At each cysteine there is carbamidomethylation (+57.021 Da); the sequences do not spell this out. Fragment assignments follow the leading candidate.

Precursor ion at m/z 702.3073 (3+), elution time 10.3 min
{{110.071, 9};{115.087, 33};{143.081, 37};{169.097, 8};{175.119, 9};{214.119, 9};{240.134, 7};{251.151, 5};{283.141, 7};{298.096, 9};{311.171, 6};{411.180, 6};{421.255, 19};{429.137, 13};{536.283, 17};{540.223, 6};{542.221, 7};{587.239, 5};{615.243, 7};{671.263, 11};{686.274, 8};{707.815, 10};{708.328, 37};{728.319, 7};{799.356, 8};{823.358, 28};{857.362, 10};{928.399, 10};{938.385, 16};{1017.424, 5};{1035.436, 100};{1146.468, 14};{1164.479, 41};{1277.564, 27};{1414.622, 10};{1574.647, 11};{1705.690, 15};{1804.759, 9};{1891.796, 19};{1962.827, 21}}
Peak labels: 110.071 imm(H) | 115.087 a2 | 143.081 b2 | 175.119 y1 | 214.119 b3 | 251.151 HI internal | 283.141 b4-H2O | 298.096 CH internal | 411.180 CHI internal | 421.255 y3 | 429.137 MCH internal | 536.283 y4 | 540.223 CHIE internal | 542.221 MCHI internal | 707.815 y12++ | 708.328 y6 | 823.358 y7 | 938.385 y8 | 1035.436 y9 | 1146.468 y10-H2O | 1164.479 y10 | 1277.564 y11 | 1414.622 y12 | 1574.647 y13 | 1705.690 y14 | 1804.759 y15 | 1891.796 y16 | 1962.827 y17
Best hit: AAASVMCHIEPDDGDDFVR
Probability: 99%
Mods: only the fixed ones | Formula: C87H133N25O32S2 | Mass error: +0.5 ppm | Matched intensity: 85% | Bonds covered: 15 of 18 | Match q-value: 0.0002

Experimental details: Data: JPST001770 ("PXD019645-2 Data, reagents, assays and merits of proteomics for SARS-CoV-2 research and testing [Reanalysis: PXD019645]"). Protease used: trypsin. Analysis was carried out on Orbitrap Fusion Lumos.